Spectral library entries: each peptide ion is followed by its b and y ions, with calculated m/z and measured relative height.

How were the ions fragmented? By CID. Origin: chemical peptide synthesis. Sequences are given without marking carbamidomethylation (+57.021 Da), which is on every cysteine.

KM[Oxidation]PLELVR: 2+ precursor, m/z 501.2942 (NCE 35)
726.451: 100 = y6
437.247: 35 = y7^2
873.486: 31 = y7
276.138: 13 = b2
387.271: 6 = y3
258.661: 5 = y4^2
363.729: 4 = y6^2
516.314: 4 = y4
175.119: 3 = y1
615.317: 3 = b5
728.401: 3 = b6
827.470: 3 = b7
629.398: 2 = y5
486.274: 1 = b4

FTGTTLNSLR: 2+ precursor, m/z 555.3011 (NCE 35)
861.479: 100 = y8
703.410: 37 = y6
489.278: 29 = y4
602.362: 28 = y5
249.123: 24 = b2
804.457: 12 = y7
375.235: 10 = y3
288.203: 9 = y2
407.193: 9 = b4
621.324: 9 = b6
481.767: 8 = y9^2
735.367: 8 = b7
508.240: 6 = b5
962.527: 6 = y9
175.119: 5 = y1
431.243: 3 = y8^2
935.483: 3 = b9
822.399: 2 = b8
306.145: 1 = b3
402.732: 1 = y7^2

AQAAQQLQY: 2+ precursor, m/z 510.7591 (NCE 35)
182.081: 100 = y1
839.437: 68 = b8
310.140: 60 = y2
470.236: 47 = b5
551.282: 45 = y4
711.378: 34 = b7
598.294: 23 = b6
342.177: 19 = b4
679.341: 19 = y5
423.224: 17 = y3
821.415: 9 = y7
200.103: 4 = b2
271.140: 4 = b3
750.378: 4 = y6

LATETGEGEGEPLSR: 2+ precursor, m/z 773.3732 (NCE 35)
472.288: 100 = y4
844.416: 53 = y8
658.352: 48 = y6
1074.459: 48 = b11
1030.480: 44 = y10
1131.528: 31 = y11
681.313: 29 = y13^2
888.395: 16 = b9
973.458: 13 = y9
787.394: 12 = y7
601.330: 10 = y5
702.330: 8 = b7
566.267: 7 = y11^2
945.416: 6 = b10
1260.570: 6 = y12
1284.595: 6 = b13
262.151: 4 = y2
516.266: 4 = b5
415.219: 3 = b4
630.789: 3 = y12^2
716.831: 3 = y14^2
759.352: 3 = b8
1361.618: 3 = y13
1371.627: 3 = b14
286.176: 2 = b3
573.288: 2 = b6
375.235: 1 = y3
1171.511: 1 = b12

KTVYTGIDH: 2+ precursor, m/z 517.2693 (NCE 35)
905.436: 100 = y8
804.389: 61 = y7
705.320: 50 = y6
878.462: 46 = b8
542.257: 28 = y5
271.104: 19 = y2
441.209: 19 = y4
156.077: 16 = y1
763.435: 14 = b7
492.282: 9 = b4
230.150: 7 = b2
329.218: 5 = b3
593.329: 5 = b5
384.188: 4 = y3
650.351: 2 = b6
402.698: 1 = y7^2
453.222: 1 = y8^2

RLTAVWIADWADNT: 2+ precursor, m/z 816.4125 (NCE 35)
840.509: 100 = b7
541.346: 78 = b5
911.546: 64 = b8
727.425: 54 = b6
1026.573: 51 = b9
1091.479: 51 = y9
1212.652: 48 = b10
1283.690: 39 = b11
792.316: 35 = y7
756.883: 27 = b13^2
905.400: 27 = y8
1398.716: 23 = b12
606.252: 17 = y5
721.279: 17 = y6
606.830: 12 = b10^2
513.790: 11 = b9^2
642.348: 11 = b11^2
442.277: 10 = b4
420.173: 8 = y4
699.862: 8 = b12^2
1190.548: 5 = y10
349.135: 4 = y3
371.240: 3 = b3
1261.585: 2 = y11
1362.632: 2 = y12
270.192: 1 = b2

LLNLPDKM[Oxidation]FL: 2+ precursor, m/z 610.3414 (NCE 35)
766.380: 100 = y6
544.794: 55 = b9^2
341.218: 43 = b3
941.512: 40 = b8
454.302: 32 = b4
426.206: 25 = y3
993.507: 17 = y8
279.170: 15 = y2
1088.581: 15 = b9
471.260: 11 = b8^2
879.464: 8 = y7
554.301: 7 = y4
227.175: 6 = b2
794.477: 5 = b7
497.257: 4 = y8^2
669.328: 2 = y5
1106.591: 2 = y9
666.382: 1 = b6

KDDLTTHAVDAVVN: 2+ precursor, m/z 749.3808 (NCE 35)
683.354: 100 = b13^2
633.820: 54 = b12^2
584.286: 15 = b11^2
1266.632: 11 = b12
674.336: 9 = b6
981.500: 9 = b9
1096.527: 6 = b10
811.394: 5 = b7
882.432: 4 = b8
1167.564: 4 = b11
548.767: 3 = b10^2
570.306: 2 = y11^2
573.288: 2 = b5
616.330: 2 = y6
685.333: 2 = y13^2
687.367: 2 = y7
824.426: 2 = y8
925.474: 2 = y9
1026.521: 2 = y10
1254.632: 2 = y12
232.129: 1 = y2
1139.605: 1 = y11

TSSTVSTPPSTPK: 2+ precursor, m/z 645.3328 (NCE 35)
814.430: 100 = y8
626.351: 80 = y6
727.398: 22 = y7
476.235: 21 = b5
913.499: 13 = y9
1046.500: 12 = b11
529.298: 10 = y5
244.166: 8 = y2
551.293: 7 = y11^2
563.267: 7 = b6
664.315: 7 = b7
945.452: 6 = b10
1014.547: 6 = y10
345.213: 5 = y3
1101.579: 5 = y11
377.167: 3 = b4
594.809: 3 = y12^2
761.368: 3 = b8
276.119: 2 = b3
432.245: 2 = y4
507.777: 2 = y10^2
1143.553: 2 = b12
457.253: 1 = y9^2
858.420: 1 = b9

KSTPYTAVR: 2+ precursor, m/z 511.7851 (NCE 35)
706.388: 100 = y6
894.468: 90 = y8
807.436: 40 = y7
404.222: 12 = y7^2
317.182: 9 = b3
353.698: 9 = y6^2
446.272: 7 = y4
609.336: 7 = y5
216.134: 6 = b2
848.451: 5 = b8
175.119: 4 = y1
345.224: 4 = y3
274.187: 1 = y2
749.383: 1 = b7

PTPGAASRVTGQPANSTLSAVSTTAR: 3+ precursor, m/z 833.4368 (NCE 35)
1150.601: 100 = y24^2
688.362: 34 = y14^2
792.421: 26 = y8
1123.585: 18 = b12
905.505: 16 = y9
634.352: 14 = y6
535.283: 13 = y5
797.403: 13 = b17^2
705.389: 12 = y7
1093.585: 11 = y11
1207.628: 9 = y12
982.513: 8 = b21^2
1006.553: 8 = y10
703.363: 7 = b15^2
746.879: 7 = b16^2
780.902: 7 = y16^2
853.945: 7 = b18^2
1002.527: 7 = y20^2
1038.046: 7 = y21^2
932.979: 6 = b20^2
1375.718: 6 = y14
562.296: 5 = b12^2
604.318: 5 = y12^2
646.341: 5 = b14^2
738.389: 5 = b8
938.505: 5 = b10
1102.075: 5 = y23^2
448.251: 4 = y4
547.296: 4 = y11^2
897.461: 4 = b19^2
639.836: 3 = y13^2
752.392: 3 = y15^2
995.527: 3 = b11
1073.564: 3 = y22^2
1076.553: 3 = b23^2
469.756: 2 = b10^2
880.961: 2 = y18^2
959.011: 2 = y19^2
1026.029: 2 = b22^2
1201.125: 2 = y25^2
347.204: 1 = y3
453.256: 1 = y9^2
610.823: 1 = b13^2
837.458: 1 = b9
1162.596: 1 = b25^2

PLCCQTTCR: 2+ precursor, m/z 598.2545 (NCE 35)
985.365: 100 = y7
825.334: 55 = y6
493.186: 50 = y7^2
537.245: 25 = y4
665.304: 20 = y5
371.175: 18 = b3
436.197: 18 = y3
549.728: 17 = y8^2
211.144: 10 = b2
1098.449: 10 = y8
335.150: 9 = y2
659.264: 7 = b5
531.205: 5 = b4
760.312: 4 = b6
861.359: 2 = b7
1021.390: 2 = b8
413.171: 1 = y6^2

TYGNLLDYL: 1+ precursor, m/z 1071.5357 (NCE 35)
940.441: 100 = b8
777.378: 60 = b7
662.351: 19 = b6
807.425: 14 = y7
549.267: 12 = b5
636.360: 6 = y5
436.183: 4 = b4
523.276: 3 = y4
750.403: 2 = y6
410.192: 1 = y3
970.488: 1 = y8

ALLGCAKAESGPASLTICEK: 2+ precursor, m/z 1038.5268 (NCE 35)
1362.657: 100 = y13
1162.577: 85 = y11
1291.620: 62 = y12
1075.545: 57 = y10
946.466: 53 = y18^2
914.476: 51 = b9
436.186: 48 = y3
889.924: 45 = y17^2
1018.524: 42 = y9
650.318: 41 = y5
785.434: 33 = b8
850.434: 33 = y7
1640.868: 33 = b17
1001.508: 32 = b10
1426.736: 27 = b15
1003.008: 25 = y19^2
1490.752: 25 = y14
549.270: 23 = y4
763.402: 21 = y6
1226.620: 18 = b13
714.397: 17 = b7
1527.784: 16 = b16
1561.789: 16 = y15
586.302: 15 = b6
1313.652: 15 = b14
1058.530: 14 = b11
861.413: 10 = y16^2
764.395: 9 = b16^2
745.880: 8 = y14^2
781.398: 8 = y15^2
965.474: 7 = b19^2
1778.841: 7 = y17
921.471: 6 = y8
515.265: 5 = b5
657.330: 4 = b14^2
713.872: 4 = b15^2
900.953: 4 = b18^2
1800.898: 4 = b18
578.295: 3 = b12^2
1155.583: 3 = b12
1721.820: 3 = y16
355.234: 2 = b4
501.258: 2 = b10^2
529.769: 2 = b11^2
581.792: 2 = y11^2
613.814: 2 = b13^2
646.314: 2 = y12^2
1929.941: 2 = b19
298.213: 1 = b3